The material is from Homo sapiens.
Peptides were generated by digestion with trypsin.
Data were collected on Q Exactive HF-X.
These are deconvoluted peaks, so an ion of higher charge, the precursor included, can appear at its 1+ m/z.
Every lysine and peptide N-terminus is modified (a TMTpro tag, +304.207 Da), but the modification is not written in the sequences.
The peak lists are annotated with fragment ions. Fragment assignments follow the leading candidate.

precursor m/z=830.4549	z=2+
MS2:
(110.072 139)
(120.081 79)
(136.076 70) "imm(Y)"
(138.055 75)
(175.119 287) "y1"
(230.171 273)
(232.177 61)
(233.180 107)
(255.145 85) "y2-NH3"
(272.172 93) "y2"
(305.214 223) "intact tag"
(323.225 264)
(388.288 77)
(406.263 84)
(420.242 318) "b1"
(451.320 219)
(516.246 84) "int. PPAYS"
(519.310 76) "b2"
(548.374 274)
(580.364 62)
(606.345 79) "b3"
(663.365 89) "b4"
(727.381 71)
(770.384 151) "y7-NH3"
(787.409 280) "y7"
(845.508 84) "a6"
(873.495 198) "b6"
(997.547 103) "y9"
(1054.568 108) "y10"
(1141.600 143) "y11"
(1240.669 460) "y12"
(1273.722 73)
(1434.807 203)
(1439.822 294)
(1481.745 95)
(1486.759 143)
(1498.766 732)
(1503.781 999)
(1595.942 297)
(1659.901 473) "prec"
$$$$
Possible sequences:
* DVSGPLPPAYSPR (prob. 99%)
PTMs: only the fixed ones | Monoisotopic mass: 1658.8953 Da | Precursor mass error: -0.0 ppm | Explained intensity: 42% | Bonds covered: 7 of 12 | Neutral mass: 1658.895 Da | Stretches of unproven order: P5-L6, P7-S11